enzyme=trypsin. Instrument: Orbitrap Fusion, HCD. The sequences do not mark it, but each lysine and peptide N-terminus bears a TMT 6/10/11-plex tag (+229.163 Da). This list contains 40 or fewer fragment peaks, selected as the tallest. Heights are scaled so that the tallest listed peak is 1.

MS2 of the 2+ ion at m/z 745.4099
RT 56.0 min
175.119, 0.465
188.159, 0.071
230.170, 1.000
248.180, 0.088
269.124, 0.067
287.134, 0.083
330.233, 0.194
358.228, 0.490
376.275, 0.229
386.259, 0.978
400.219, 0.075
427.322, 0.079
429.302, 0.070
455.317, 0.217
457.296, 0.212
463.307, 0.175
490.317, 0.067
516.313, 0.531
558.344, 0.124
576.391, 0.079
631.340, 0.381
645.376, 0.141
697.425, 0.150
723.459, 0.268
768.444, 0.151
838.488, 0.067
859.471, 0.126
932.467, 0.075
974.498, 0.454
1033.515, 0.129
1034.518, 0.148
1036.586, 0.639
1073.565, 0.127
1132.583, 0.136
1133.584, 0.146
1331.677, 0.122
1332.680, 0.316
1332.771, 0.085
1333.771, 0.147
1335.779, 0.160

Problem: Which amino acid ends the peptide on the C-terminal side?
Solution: R = arginine.

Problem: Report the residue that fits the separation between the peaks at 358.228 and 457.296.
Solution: Here the gap is 99.068, a match for valine (V) with its residue mass of 99.068.

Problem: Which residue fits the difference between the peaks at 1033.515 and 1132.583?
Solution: The step is 99.068; valine (V) has residue mass 99.068 and matches it.

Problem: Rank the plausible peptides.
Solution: QVTSVDDVLER, probability 90%

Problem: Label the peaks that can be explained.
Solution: 175.119 [y1], 516.313 [y4], 631.340 [y5], 932.467 [y8], 1033.515 [y9], 1132.583 [y10], 358.228 [b1], 457.296 [b2], 558.344 [b3], 645.376 [b4], 859.471 [b6], 974.498 [b7], 1073.565 [b8], 287.134 [y2-NH3], 400.219 [y3-NH3], 330.233 [a1], 429.302 [a2], 230.170 [cleaved tag], 1034.518 [y9 M+1], 1133.584 [y10 M+1]

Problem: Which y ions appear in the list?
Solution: y1, y4, y5, y8, y9 and y10.

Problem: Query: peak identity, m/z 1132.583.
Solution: That's y10 at m/z 1132.583, in other words the last 10 residues (VTSVDDVLER), charge 1+.

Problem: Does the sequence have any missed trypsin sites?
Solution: None were missed.

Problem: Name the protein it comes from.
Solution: Uncharacterized protein, isoform T (CG3950, M9PDW8), residues 3033 to 3043; number of other genes with the same peptide: 2.